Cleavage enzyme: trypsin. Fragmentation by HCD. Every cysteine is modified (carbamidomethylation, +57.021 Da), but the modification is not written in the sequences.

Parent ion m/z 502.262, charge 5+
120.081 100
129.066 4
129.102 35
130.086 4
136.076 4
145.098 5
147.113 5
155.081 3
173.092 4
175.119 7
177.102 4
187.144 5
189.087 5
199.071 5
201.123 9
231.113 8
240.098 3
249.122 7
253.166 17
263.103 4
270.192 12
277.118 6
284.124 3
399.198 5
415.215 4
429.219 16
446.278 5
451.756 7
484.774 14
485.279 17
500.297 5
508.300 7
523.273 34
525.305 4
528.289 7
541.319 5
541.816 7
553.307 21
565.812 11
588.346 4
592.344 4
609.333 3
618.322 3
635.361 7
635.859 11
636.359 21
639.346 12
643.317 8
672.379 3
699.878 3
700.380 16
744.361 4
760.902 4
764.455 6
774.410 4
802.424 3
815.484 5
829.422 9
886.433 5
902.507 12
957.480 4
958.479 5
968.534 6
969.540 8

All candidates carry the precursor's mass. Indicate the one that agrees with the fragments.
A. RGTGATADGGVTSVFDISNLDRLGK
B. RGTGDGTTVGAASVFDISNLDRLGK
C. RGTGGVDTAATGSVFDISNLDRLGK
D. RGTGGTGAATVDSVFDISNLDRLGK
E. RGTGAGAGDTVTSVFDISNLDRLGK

C, namely RGTGGVDTAATGSVFDISNLDRLGK. Matched fragment ions of the b and y series: 8 for A, 8 for B, 14 for C, 9 for D and 8 for E.

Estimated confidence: firm, 99%
Fragment annotation: imm(F) (120.081), y1-H2O (129.102), y1-NH3 (130.086), y1 (147.113), b9-H2O++ (399.198), b5 (429.219), y8++ (451.756), a6 (500.297), y9++ (508.300), b6 (528.289), y10++ (565.812), y5 (588.346), y11++ (639.346), b7 (643.317), b8 (744.361), y14++ (760.902), y15-H2O++ (802.424), y7 (815.484), b10 (886.433), y8 (902.507)